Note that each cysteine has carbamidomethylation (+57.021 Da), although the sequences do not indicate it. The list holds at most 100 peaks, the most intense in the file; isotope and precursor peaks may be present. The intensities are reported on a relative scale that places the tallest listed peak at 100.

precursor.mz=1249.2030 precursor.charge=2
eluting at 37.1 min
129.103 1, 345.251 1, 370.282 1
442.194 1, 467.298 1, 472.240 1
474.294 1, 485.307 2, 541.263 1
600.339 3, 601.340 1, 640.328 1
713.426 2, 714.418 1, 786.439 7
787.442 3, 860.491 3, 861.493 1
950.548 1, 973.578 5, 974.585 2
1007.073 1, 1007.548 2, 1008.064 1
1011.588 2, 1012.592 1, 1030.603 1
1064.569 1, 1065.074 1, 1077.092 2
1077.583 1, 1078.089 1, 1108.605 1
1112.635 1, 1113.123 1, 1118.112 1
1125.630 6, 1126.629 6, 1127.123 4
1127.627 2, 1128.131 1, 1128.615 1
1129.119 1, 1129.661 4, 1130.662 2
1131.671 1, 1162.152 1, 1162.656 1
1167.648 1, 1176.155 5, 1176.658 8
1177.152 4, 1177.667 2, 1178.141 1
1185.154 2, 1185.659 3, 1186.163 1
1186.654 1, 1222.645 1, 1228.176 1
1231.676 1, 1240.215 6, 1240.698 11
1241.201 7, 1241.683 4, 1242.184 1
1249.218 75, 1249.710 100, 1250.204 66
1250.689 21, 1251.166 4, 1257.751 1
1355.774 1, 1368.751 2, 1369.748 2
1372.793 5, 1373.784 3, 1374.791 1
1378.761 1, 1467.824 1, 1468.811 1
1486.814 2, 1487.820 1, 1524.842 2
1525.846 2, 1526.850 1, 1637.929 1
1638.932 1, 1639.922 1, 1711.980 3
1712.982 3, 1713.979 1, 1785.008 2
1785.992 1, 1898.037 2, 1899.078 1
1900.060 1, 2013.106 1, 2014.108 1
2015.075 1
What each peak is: y3 +VVK (345.25), y4 +E (474.29), y7 +PSQ (786.44), y9 +PK (1011.59), y10 +N (1125.63), y12 +KD (1368.75), y13 +V (1467.82), y14 +G (1524.84), y15 +L (1637.93), y16 +F (1785.01), y18 +DL (2013.11), y18++ (1007.07), y19++ +D (1064.57), y20++ +K (1128.62), y21++ +L (1185.15), b3 +KLK (370.28), b4 +D (485.31), b5 +D (600.34), b6 +L (713.43), b7 +F (860.49), b8 +L (973.58), b9 +G (1030.60), b10 +V (1129.66), b11 +K (1257.75), b12 +D (1372.79), b13 +N (1486.81), b15 +PK (1711.98), b19++ (1077.09), b20++ +V (1126.63), b21++ +V (1176.16), y1-H2O (129.10), y10-NH3 (1108.61), y11-H2O (1222.65), b4-H2O (467.30), b10-NH3 (1112.64), b12-NH3 (1355.77), b20-NH3++ (1118.11), b21-NH3++ (1167.65), precursor-H2O++ (1240.22), precursor-NH3++ (1240.70), internal PSQE (442.19), internal LKDD (472.24), internal PSQEV (541.26), internal PSQEVV (640.33), b5 isotope (601.34), y7 isotope (787.44), b7 isotope (861.49), b8 isotope (974.59), y9 isotope (1012.59), y19++ isotope (1065.07), b20++ isotope (1127.12), b20++ 2nd isotope (1127.63), b20++ 3rd isotope (1128.13), b10 isotope (1130.66), b10 2nd isotope (1131.67), b21++ isotope (1176.66), b21++ 2nd isotope (1177.15), y21++ isotope (1185.66), y21++ 2nd isotope (1186.16), y21++ 3rd isotope (1186.65), precursor-NH3++ isotope (1241.20), y12 isotope (1369.75), b13 isotope (1487.82), y14 isotope (1525.85), y14 2nd isotope (1526.85), y15 isotope (1638.93), y15 2nd isotope (1639.92), b15 isotope (1712.98), b15 2nd isotope (1713.98), y18 isotope (2014.11)
First choice: KLKDDLFLGVKDNPKPSQEVVK
ID confidence: 0.99
Chemical formula: C113H189N29O34; Calculated monoisotopic mass: 2496.3952 Da; Error: -1.5 ppm; Backbone bonds with an ion: 18 of 21; From protein: Histone-lysine N-methyltransferase SMYD1 (SMYD1, Q8NB12); Protein positions: 282-303; Protein's organism: Homo sapiens; Measured neutral mass: 2496.391 Da

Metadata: Sample origin: Homo sapiens. Digestion was done with trypsin. Fragmentation used: HCD.